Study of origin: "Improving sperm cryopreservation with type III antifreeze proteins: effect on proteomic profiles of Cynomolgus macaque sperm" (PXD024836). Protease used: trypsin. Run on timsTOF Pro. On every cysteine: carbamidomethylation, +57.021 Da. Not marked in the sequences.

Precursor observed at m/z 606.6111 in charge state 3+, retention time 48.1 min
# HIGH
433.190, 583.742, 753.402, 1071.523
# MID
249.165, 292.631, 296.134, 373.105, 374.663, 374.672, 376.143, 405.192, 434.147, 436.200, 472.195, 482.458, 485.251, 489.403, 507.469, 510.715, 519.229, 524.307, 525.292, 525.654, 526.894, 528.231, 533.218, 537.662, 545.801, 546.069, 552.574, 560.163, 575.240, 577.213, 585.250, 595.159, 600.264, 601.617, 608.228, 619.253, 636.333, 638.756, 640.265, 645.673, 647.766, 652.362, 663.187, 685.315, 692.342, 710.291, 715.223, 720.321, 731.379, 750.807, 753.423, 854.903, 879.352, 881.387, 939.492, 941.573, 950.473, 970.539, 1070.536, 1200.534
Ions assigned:
524.307: y4
652.362: y5 +Q
753.423: y6 +T
939.492: y7 +W
1070.536: y8 +M
374.663: b7 2+
879.352: b8 +M
533.218: b9 2+ +W
583.742: b10 2+ +T
647.766: b11 2+ +Q
296.134: b4-H2O
433.190: b5-H2O
575.240: b10-NH3 2+
Proposed sequence: QAGGHWE[Dehydrated]MWTQYITK, doubtful, 30%